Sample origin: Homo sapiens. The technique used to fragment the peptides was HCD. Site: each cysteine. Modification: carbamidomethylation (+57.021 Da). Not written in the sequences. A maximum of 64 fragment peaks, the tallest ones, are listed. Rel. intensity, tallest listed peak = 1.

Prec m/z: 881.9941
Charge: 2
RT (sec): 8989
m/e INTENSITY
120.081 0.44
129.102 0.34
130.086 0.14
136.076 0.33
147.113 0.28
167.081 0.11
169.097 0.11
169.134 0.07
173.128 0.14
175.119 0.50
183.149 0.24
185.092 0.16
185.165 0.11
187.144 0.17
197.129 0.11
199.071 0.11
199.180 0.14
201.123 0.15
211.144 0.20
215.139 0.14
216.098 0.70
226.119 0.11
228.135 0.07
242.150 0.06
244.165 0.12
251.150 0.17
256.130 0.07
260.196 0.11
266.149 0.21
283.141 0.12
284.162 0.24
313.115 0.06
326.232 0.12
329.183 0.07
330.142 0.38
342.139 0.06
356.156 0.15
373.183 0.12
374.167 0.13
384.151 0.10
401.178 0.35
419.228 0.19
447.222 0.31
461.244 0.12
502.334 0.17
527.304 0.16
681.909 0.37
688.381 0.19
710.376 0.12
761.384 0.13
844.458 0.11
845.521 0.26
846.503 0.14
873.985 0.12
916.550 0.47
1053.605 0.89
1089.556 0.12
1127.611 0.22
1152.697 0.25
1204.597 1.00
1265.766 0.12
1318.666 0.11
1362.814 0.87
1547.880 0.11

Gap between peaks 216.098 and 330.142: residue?
Here the gap is 114.044, a match for asparagine (N) with its residue mass of 114.043.

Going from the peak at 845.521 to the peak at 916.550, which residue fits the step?
They sit 71.029 apart, and that matches alanine (A) (residue mass 71.037).

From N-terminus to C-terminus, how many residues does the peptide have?
16 residues in total.

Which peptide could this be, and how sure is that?
SQNAPLVHATLETLLR
Conf.: secure

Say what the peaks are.
internal AP 169.097; y1+ 175.119; internal PL-CO 183.149; internal TL-CO 187.144; internal TL-H2O 197.129; b2-NH3+ 199.071; internal PL 211.144; internal TL 215.139; b2+ 216.098; internal NAP 283.141; b3-NH3+ 313.115; b3+ 330.142; a4+ 373.183; b4-NH3+ 384.151; b4+ 401.178; y4+ 502.334; y9++ 527.304; y12++ 681.909; b7+ 710.376; y7+ 845.521; y8+ 916.550; y9+ 1053.605; y11+ 1265.766; y12+ 1362.814; y14+ 1547.880

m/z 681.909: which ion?
At m/z 681.909 the ion is y12++, which denotes the last 12 residues (PLVHATLETLLR), charge 2+.

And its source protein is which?
Exportin-1 (XPO1, O14980), residues 216 to 231.

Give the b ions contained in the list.
b2, b3, b4 and b7.